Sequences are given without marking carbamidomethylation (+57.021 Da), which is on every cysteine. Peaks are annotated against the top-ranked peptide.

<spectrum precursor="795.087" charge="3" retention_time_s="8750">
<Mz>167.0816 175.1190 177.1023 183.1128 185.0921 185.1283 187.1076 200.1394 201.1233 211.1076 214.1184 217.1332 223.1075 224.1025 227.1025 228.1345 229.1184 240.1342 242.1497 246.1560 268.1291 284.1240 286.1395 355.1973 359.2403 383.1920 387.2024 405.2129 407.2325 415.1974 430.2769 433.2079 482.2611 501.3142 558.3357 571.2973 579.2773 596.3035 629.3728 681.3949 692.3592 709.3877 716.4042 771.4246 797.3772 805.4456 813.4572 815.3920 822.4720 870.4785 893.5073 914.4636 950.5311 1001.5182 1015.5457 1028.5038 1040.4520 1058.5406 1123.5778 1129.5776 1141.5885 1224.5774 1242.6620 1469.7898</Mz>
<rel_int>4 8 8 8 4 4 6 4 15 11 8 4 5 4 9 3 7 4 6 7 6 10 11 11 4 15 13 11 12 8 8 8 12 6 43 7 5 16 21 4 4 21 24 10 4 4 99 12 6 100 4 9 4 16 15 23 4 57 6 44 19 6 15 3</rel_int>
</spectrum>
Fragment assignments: y1 +R (175.1190); y2 +A (246.1560); y3 +I (359.2403); y4 +A (430.2769); y5 +A (501.3142); y6 +G (558.3357); y7 +A (629.3728); y8 +S (716.4042); y9 +P (813.4572); y9++ (407.2325); y10 +G (870.4785); y11 +M (1001.5182); y12 +G (1058.5406); y13 +A (1129.5776); y14 +L (1242.6620); y16 +NI (1469.7898); b2 +EV (229.1184); b3 +G (286.1395); b4 +F (433.2079); b8 (815.3920); b9 +V (914.4636); b10 +N (1028.5038); b11 +I (1141.5885); b2-H2O (211.1076); b3-H2O (268.1291); b4-H2O (415.1974); b8-H2O (797.3772); b11-H2O (1123.5778); a2 (201.1233); a4 (405.2129); internal PS-H2O (167.0816); internal PS (185.0921); internal LA (185.1283); internal NI-CO (200.1394); internal VN (214.1184); internal PE (227.1025); internal NI (228.1345); internal LAG (242.1497); internal PEG (284.1240); internal PEGV (383.1920); internal PEGVV (482.2611); internal PEGVVN (596.3035)
Top candidate: EVGFPEGVVNILAGMGPSAGAAIAR - 0.99
Molecular formula: C105H171N29O32S | Bond coverage: 20 of 24 | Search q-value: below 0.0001 | Protein match: aldehyde dehydrogenase (NAD(+)) (LOC127367446, A0A8C4I7D7) | Protein's organism: Dicentrarchus labrax | Measured neutral mass: 2382.239 Da | Residues the ladder does not order: E1-V2, P5-V8

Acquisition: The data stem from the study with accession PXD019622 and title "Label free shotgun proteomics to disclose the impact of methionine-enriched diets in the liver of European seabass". Biological source: Dicentrarchus labrax. Recorded for this sample: material: liver; time: 85 days of feeding. The sample was digested using trypsin. Instrument: Q Exactive.